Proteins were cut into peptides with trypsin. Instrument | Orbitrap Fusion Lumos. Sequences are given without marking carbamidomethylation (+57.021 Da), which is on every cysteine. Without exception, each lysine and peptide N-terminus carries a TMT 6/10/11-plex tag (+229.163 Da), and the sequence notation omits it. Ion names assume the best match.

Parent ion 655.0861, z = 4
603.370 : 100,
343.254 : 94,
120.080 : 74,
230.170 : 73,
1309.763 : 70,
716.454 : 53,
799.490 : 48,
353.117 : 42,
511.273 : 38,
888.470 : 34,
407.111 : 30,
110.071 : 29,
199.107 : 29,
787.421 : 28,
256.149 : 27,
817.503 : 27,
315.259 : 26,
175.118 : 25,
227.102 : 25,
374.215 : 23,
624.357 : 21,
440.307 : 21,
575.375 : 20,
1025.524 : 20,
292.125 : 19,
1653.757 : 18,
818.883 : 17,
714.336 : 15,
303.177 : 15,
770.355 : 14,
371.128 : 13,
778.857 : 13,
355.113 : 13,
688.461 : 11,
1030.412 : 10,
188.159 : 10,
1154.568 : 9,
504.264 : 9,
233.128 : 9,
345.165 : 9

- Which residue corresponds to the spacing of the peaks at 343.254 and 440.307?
  Difference 97.053, in line with proline (P) (residue mass 97.053).

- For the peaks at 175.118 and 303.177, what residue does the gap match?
  The two peaks differ by 128.059; this matches glutamine (Q), residue mass 128.059.

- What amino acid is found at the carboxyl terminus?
  Arginine (R).

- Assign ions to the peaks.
  110.071 (immonium H); 120.080 (immonium F); 175.118 (y1); 199.107 (int(PE-CO)); 227.102 (int(PE)); 230.170 (whole tag); 303.177 (y2); 315.259 (a1); 343.254 (b1); 374.215 (y3); 440.307 (b2); 504.264 (y8-H2O++); 511.273 (y4); 575.375 (a3); 603.370 (b3); 624.357 (y5); 688.461 (a4); 714.336 (y12++); 716.454 (b4); 778.857 (y13++); 787.421 (y6); 799.490 (b5-H2O); 817.503 (b5); 888.470 (y7); 1025.524 (y8); 1154.568 (y9); 1653.757 (y14)

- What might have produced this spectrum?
  LPYITFPEGSEEHTYLHAQR
Posterior probability: 99%
Runners-up: -

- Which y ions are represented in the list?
  y1, y2, y3, y4, y5, y6, y7, y8, y9, y12, y13 and y14.